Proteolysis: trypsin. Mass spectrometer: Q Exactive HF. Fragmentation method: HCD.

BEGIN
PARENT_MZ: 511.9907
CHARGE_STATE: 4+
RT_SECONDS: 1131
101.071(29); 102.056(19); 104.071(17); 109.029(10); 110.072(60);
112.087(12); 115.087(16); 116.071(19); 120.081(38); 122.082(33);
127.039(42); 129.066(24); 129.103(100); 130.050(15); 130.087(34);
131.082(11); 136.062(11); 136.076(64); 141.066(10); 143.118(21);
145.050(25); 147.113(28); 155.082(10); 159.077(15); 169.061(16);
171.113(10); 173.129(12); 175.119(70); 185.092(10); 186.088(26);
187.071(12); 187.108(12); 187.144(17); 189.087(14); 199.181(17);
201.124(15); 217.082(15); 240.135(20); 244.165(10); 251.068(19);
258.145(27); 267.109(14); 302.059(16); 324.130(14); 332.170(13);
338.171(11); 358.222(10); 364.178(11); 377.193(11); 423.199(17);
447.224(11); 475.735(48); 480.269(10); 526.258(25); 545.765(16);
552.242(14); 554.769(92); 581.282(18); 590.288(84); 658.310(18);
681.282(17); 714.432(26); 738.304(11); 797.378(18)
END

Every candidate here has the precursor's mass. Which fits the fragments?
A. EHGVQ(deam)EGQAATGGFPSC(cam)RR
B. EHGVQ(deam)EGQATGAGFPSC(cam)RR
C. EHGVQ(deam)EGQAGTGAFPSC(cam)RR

Answer: C

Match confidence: near certain
Explained peaks: imm Q at 101.071; a1+ at 102.056; imm H at 110.072; imm R-NH3 at 112.087; imm F at 120.081; y1+ at 175.119; b2+ at 267.109; b3+ at 324.130; y5++ at 338.171; b4+ at 423.199; y7++ at 447.224; y8++ at 475.735; y9++ at 526.258; y10-H2O++ at 545.765; b5+ at 552.242; y10++ at 554.769; y11-H2O++ at 581.282; y11++ at 590.288; y5-NH3+ at 658.310; b6+ at 681.282; b7+ at 738.304